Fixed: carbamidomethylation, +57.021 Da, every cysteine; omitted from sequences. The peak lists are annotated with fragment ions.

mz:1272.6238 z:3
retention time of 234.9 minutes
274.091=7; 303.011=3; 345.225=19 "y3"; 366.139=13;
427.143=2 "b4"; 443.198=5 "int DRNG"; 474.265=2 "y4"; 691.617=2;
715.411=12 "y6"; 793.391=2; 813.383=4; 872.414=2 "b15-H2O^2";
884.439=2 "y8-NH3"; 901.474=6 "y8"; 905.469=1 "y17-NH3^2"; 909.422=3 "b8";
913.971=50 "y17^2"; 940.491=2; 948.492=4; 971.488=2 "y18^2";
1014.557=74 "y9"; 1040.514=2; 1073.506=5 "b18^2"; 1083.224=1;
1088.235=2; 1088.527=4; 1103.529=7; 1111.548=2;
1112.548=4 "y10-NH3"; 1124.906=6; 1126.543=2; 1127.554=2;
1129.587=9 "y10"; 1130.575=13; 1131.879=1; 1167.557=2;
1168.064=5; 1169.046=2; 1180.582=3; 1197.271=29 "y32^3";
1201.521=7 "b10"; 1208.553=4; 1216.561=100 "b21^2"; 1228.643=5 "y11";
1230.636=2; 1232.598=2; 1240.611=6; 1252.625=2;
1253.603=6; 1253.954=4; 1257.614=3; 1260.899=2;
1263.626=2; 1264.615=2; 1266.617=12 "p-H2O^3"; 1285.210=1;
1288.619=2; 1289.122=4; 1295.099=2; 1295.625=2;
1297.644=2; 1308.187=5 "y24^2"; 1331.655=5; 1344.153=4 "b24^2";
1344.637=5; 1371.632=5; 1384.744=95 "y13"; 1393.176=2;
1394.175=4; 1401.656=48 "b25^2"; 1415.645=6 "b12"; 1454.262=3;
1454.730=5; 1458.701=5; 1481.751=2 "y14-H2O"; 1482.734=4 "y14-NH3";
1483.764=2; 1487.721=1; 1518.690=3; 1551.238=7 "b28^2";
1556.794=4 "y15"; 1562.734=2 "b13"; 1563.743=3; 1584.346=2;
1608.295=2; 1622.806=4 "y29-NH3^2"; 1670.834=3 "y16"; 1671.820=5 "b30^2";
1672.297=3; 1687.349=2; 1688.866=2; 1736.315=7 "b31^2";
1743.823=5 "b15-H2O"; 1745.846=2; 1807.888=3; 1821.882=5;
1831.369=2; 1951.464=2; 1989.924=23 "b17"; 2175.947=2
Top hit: (pyro)-QDAEQPTRYETLFQALDRNGDGVVDIGELQEGLR
Est. probability: 99%
Modifications: cyclisation to pyroglutamate on the N-terminus
Calculated monoisotopic mass: 3814.8398 Da
Share of listed intensity explained: 74%
Bonds covered: 18 of 33
Source protein: Mitochondrial adenyl nucleotide antiporter SLC25A24 (SLC25A24, Q6NUK1)
Protein positions: 16-49
Observed mass: 3814.850 Da
Residues whose order the peaks leave open: Q1-D2, A3-E4, Q5-R8, Y9-E10, T11-L12, Q14-L16, G20-D21, G22-V23, G27-E28, L29-Q30, G32-R34

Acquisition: Source species: Homo sapiens. The sample: material: high-grade serous ovarian tumour tissue; clinical group: high-grade serous ovarian cancer. Fragmentation was done with HCD.